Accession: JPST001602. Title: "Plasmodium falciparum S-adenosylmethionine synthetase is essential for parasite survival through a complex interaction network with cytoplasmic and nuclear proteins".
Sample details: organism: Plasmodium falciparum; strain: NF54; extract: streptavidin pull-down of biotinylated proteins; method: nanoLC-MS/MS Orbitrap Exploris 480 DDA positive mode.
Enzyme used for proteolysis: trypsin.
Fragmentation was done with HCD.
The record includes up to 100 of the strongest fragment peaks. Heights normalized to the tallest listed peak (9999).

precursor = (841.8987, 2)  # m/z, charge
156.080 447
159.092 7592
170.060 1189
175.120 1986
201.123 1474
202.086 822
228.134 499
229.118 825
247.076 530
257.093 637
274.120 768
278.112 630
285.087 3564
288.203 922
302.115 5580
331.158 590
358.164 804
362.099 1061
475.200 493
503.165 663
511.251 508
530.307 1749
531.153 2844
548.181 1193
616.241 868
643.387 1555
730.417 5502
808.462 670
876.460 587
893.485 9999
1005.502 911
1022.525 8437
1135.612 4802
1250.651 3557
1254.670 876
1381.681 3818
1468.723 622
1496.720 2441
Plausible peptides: {"WDMDLEYSLNQIR": 0.99}
PTMs: none; Explained intensity: 80%; Bond coverage: 11 of 12; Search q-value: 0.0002
Peak annotations: 175.12 [y1]; 288.20 [y2]; 530.31 [y4]; 643.39 [y5]; 730.42 [y6]; 893.49 [y7]; 1022.53 [y8]; 1135.61 [y9]; 1250.65 [y10]; 1381.68 [y11]; 1496.72 [y12]; 302.12 [b2]; 548.18 [b4]; 876.46 [y7-NH3]; 1005.50 [y8-NH3]; 274.12 [a2]; 201.12 [internal SL]; 228.13 [internal LN]; 229.12 [internal DL]; 247.08 [internal DM]; 358.16 [internal DLE]; 159.09 [immonium W]